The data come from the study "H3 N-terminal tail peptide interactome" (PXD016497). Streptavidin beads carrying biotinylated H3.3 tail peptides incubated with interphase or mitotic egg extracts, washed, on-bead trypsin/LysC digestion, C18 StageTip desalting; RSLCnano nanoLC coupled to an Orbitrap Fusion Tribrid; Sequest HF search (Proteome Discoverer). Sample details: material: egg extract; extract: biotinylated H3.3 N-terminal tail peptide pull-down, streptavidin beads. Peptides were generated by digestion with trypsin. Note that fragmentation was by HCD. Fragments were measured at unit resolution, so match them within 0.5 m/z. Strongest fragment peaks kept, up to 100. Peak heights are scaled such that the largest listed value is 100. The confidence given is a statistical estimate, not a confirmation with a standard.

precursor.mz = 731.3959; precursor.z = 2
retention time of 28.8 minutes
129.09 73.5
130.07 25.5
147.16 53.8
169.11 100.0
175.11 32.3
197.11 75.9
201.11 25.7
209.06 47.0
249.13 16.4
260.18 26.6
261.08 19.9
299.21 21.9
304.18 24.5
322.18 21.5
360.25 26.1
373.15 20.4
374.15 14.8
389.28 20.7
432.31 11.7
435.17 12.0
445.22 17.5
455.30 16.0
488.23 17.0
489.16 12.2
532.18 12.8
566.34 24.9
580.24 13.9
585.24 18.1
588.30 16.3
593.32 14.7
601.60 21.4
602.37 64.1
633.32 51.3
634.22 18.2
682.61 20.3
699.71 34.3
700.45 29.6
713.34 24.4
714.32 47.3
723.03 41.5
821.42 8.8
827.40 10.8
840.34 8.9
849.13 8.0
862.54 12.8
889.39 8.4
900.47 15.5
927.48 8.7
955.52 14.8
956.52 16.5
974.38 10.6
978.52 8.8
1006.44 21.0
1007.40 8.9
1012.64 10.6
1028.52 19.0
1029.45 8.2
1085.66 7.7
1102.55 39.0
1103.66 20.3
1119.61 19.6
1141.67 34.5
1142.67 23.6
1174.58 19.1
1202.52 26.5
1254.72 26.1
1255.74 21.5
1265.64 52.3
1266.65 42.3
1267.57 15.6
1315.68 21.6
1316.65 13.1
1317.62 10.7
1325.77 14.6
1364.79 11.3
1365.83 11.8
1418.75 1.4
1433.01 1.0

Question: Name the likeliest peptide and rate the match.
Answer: PVYFQRPENALK
Estimated probability: 0.99

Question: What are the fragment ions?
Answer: y1 = 147.16, y2 = 260.18, y4 = 445.22, y7 = 827.40, y8 = 955.52, y9 = 1102.55, y10 = 1265.64, y10^2 = 633.32, y11 = 1364.79, b2 = 197.11, b3 = 360.25, b10 = 1202.52, b11 = 1315.68, y1-18 = 129.09, y9-17 = 1085.66, a2 = 169.11, a10 = 1174.58, y9 13C = 1103.66, y10 13C = 1266.65, b11 13C = 1316.65, y11 13C = 1365.83

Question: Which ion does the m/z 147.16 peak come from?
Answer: m/z 147.16 is assigned as y1, that is, the last residue (K), charge 1+.

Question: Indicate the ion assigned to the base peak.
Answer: The signal at m/z 169.11 is annotated a2: the first 2 residues (PV), charge 1+, minus CO.

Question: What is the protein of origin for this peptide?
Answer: Eukaryotic translation initiation factor 3 subunit A (eif3a, A2VD00), residues 2 to 13; it is shared, with other genes numbering 2.

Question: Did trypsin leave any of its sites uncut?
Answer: Count: 0.